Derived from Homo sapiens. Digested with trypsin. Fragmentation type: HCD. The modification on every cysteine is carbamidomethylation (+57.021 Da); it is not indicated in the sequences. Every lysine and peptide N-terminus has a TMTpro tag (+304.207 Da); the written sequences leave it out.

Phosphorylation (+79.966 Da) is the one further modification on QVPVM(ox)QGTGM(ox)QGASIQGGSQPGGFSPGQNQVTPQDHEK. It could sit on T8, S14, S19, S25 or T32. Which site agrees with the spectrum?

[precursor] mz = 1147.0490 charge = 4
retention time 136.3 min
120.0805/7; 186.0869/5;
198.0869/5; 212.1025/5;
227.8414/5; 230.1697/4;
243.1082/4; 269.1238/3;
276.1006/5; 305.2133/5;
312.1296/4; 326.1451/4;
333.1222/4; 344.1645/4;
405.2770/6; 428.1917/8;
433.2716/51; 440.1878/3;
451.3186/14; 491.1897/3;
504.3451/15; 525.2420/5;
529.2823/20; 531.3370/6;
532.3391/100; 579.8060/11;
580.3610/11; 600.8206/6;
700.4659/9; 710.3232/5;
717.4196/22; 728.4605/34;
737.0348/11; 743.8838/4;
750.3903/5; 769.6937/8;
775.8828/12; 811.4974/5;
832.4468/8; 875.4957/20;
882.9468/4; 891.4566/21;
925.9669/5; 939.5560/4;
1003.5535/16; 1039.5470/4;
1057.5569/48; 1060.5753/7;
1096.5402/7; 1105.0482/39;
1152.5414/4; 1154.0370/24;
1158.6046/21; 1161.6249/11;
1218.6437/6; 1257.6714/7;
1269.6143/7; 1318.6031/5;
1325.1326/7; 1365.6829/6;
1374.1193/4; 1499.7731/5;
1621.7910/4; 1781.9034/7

site: S25 | peptide: QVPVM(ox)QGTGM(ox)QGASIQGGSQPGGFS(ph)PGQNQVTPQDHEK. Judged by y18+++ at 769.6937 and y18++ at 1154.0370, the fit is to S25 and not to S19. S25 fits y7++ at 579.8060, y13++ at 891.4566 and y7 at 1158.6046; the alternative, T32, fails to. What is seen for y18+++ at 769.6937, y18++ at 1154.0370 and y22++ at 1318.6031 fits S25 and does not fit S14.

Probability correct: 99%
Peaks accounted for:
120.08  Imm-F
186.09  internal QG
212.10  internal PGG
243.11  internal QN
276.10  internal M(ox)Q
305.21  tag ion
333.12  internal M(ox)QG
344.16  internal PVM(ox)
405.28  a1
433.27  b1
451.32  y1
504.35  a2
525.24  internal PGQNQ
529.28  y6++
532.34  b2
579.81  y7++
580.36  y2
700.47  a4
717.42  y3
728.46  b4
750.39  y10++
769.69  y18+++
811.50  b5-CH4SO
832.45  y4
875.50  b5
882.95  y13-NH3++
891.46  y13++
925.97  y14-H3PO4++
939.56  b6-CH4SO
1003.55  b6
1039.55  y6-H2O
1057.56  y6
1060.58  b7
1105.05  y18-H3PO4++
1154.04  y18++
1158.60  y7
1161.62  b8
1218.64  b9
1257.67  y8
1269.61  y22-H3PO4++
1318.60  y22++
1365.68  b10
1374.12  y23-NH3++
1499.77  y10
1621.79  b13
1781.90  y13